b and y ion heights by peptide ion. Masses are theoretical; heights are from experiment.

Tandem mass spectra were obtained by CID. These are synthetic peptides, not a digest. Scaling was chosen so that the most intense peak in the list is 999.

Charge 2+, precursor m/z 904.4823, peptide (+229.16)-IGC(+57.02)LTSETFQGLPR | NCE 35
272.17 -> 94 (y2)
343.25 -> 260 (b1)
385.26 -> 21 (y3)
400.28 -> 125 (b2)
442.28 -> 156 (y4)
474.25 -> 21 (y8(2+))
560.31 -> 270 (b3)
570.34 -> 114 (y5)
624.83 -> 62 (y11(2+))
673.39 -> 302 (b4)
717.40 -> 104 (y6)
774.44 -> 375 (b5)
818.45 -> 614 (y7)
861.47 -> 166 (b6)
947.49 -> 146 (y8)
990.51 -> 406 (b7)
1034.53 -> 343 (y9)
1091.56 -> 177 (b8)
1135.57 -> 468 (y10)
1238.63 -> 104 (b9)
1248.66 -> 291 (y11)
1366.69 -> 198 (b10)
1408.69 -> 166 (y12)
1423.71 -> 156 (b11)
1465.71 -> 999 (y13)
1536.79 -> 354 (b12)
1633.85 -> 104 (b13)

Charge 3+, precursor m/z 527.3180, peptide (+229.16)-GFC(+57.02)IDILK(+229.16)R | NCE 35
175.12 -> 20 (y1)
379.78 -> 999 (y4(2+))
594.29 -> 30 (b3)
647.38 -> 10 (y8(2+))
703.42 -> 110 (b8(2+))
822.40 -> 300 (b5)

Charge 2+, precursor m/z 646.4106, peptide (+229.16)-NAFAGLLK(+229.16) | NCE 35
344.21 -> 649 (b1)
376.28 -> 799 (y1)
415.25 -> 759 (b2)
489.36 -> 649 (y2)
562.32 -> 959 (b3)
602.44 -> 200 (y3)
633.36 -> 410 (b4)
659.47 -> 939 (y4)
690.38 -> 400 (b5)
730.50 -> 999 (y5)
803.46 -> 639 (b6)
877.57 -> 809 (y6)
916.55 -> 480 (b7)
948.61 -> 480 (y7)

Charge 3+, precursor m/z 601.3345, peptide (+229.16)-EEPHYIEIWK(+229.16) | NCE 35
359.21 -> 20 (b1)
361.69 -> 370 (b4(2+))
376.28 -> 290 (y1)
443.22 -> 629 (b5(2+))
488.26 -> 300 (b2)
499.76 -> 270 (b6(2+))
562.36 -> 729 (y2)
564.28 -> 999 (b7(2+))
585.31 -> 40 (b3)
620.82 -> 420 (b8(2+))
675.44 -> 290 (y3)
713.86 -> 90 (b9(2+))
722.37 -> 140 (b4)
804.48 -> 320 (y4)
885.43 -> 30 (b5)
917.57 -> 140 (y5)
1080.63 -> 30 (y6)

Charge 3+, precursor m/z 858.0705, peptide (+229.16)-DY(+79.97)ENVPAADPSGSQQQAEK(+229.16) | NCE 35
376.28 -> 70 (y1)
480.77 -> 10 (y6(2+))
505.32 -> 70 (y2)
552.80 -> 10 (y8(2+))
576.36 -> 100 (y3)
644.84 -> 490 (y10(2+))
702.35 -> 150 (y11(2+))
704.41 -> 60 (y4)
717.27 -> 20 (b3)
737.87 -> 110 (y12(2+))
773.39 -> 10 (y13(2+))
821.92 -> 999 (y14(2+))
831.31 -> 90 (b4)
832.47 -> 70 (y5)
871.45 -> 20 (y15(2+))
928.47 -> 10 (y16(2+))
930.38 -> 679 (b5)
960.53 -> 20 (y6)
1027.43 -> 10 (b6)
1047.56 -> 20 (y7)
1098.47 -> 70 (b7)
1104.58 -> 30 (y8)
1169.51 -> 120 (b8)
1191.62 -> 10 (y9)
1284.53 -> 220 (b9)
1288.67 -> 50 (y10)
1403.70 -> 30 (y11)
1468.62 -> 10 (b11)

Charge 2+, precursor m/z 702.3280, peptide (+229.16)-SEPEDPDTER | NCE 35
317.20 -> 20 (b1)
405.21 -> 180 (y3)
446.24 -> 110 (b2)
617.29 -> 999 (y5)
672.34 -> 50 (b4)
732.32 -> 20 (y6)
787.37 -> 999 (b5)
958.41 -> 80 (y8)
999.45 -> 110 (b7)
1229.54 -> 20 (b9)

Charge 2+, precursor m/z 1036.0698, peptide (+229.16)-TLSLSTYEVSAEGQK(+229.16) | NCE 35
331.22 -> 119 (b1)
376.28 -> 428 (y1)
444.30 -> 238 (b2)
504.33 -> 143 (y2)
531.33 -> 357 (b3)
561.36 -> 595 (y3)
644.42 -> 309 (b4)
670.85 -> 48 (y10(2+))
690.40 -> 238 (y4)
714.36 -> 71 (y11(2+))
731.45 -> 357 (b5)
761.44 -> 309 (y5)
770.91 -> 71 (y12(2+))
814.42 -> 285 (y13(2+))
832.50 -> 238 (b6)
848.47 -> 999 (y6)
947.54 -> 619 (y7)
995.56 -> 500 (b7)
1076.58 -> 428 (y8)
1124.60 -> 785 (b8)
1223.67 -> 571 (b9)
1239.64 -> 404 (y9)
1310.70 -> 190 (b10)
1340.69 -> 380 (y10)
1381.74 -> 71 (b11)
1427.72 -> 666 (y11)
1510.78 -> 309 (b12)
1540.81 -> 166 (y12)
1567.81 -> 48 (b13)
1627.84 -> 214 (y13)
1695.86 -> 119 (b14)
1740.92 -> 95 (y14)

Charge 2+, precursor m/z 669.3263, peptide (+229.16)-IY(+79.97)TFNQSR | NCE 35
262.15 -> 190 (y2)
343.25 -> 280 (b1)
376.69 -> 30 (y6(2+))
390.21 -> 190 (y3)
504.25 -> 240 (y4)
586.28 -> 180 (b2)
651.32 -> 999 (y5)
687.33 -> 220 (b3)
752.37 -> 140 (y6)
834.40 -> 370 (b4)
948.44 -> 599 (b5)
995.40 -> 490 (y7)
1076.50 -> 420 (b6)
1163.53 -> 230 (b7)

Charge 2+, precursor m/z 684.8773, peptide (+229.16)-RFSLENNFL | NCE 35
279.17 -> 40 (y2)
367.23 -> 30 (b4(2+))
386.27 -> 50 (b1)
431.75 -> 310 (b5(2+))
488.77 -> 160 (b6(2+))
507.26 -> 20 (y4)
533.34 -> 30 (b2)
545.80 -> 999 (b7(2+))
619.33 -> 719 (b8(2+))
620.37 -> 899 (b3)
733.46 -> 80 (b4)
862.50 -> 190 (b5)
976.54 -> 100 (b6)
1090.58 -> 220 (b7)
1237.65 -> 20 (b8)

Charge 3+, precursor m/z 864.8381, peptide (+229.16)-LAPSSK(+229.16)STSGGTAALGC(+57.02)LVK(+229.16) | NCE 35
343.25 -> 170 (b1)
376.28 -> 280 (y1)
414.29 -> 240 (b2)
475.34 -> 150 (y2)
521.84 -> 50 (b6(2+))
565.35 -> 60 (b7(2+))
588.43 -> 100 (y3)
598.38 -> 20 (b4)
615.88 -> 60 (b8(2+))
638.37 -> 10 (y11(2+))
659.39 -> 90 (b9(2+))
685.41 -> 30 (b5)
687.90 -> 100 (b10(2+))
716.41 -> 160 (b11(2+))
732.41 -> 10 (y13(2+))
748.46 -> 140 (y4)
766.94 -> 260 (b12(2+))
775.92 -> 10 (y14(2+))
802.46 -> 490 (b13(2+))
805.48 -> 589 (y5)
837.97 -> 749 (b14(2+))
894.52 -> 529 (b15(2+))
918.56 -> 250 (y6)
923.03 -> 280 (b16(2+))
954.55 -> 50 (y15(2+))
989.60 -> 310 (y7)
998.07 -> 50 (y16(2+))
1003.04 -> 310 (b17(2+))
1041.59 -> 50 (y17(2+))
1042.67 -> 40 (b6)
1059.59 -> 320 (b18(2+))
1060.64 -> 180 (y8)
1090.11 -> 919 (y18(2+))
1109.12 -> 360 (b19(2+))
1125.63 -> 619 (y19(2+))
1129.70 -> 20 (b7)
1161.69 -> 40 (y9)
1218.71 -> 999 (y10)
1230.75 -> 10 (b8)
1275.73 -> 80 (y11)
1362.76 -> 50 (y12)
1374.80 -> 40 (b10)
1431.82 -> 20 (b11)
1463.81 -> 30 (y13)
1532.87 -> 10 (b12)
1550.84 -> 30 (y14)
1603.91 -> 10 (b13)
1674.94 -> 10 (b14)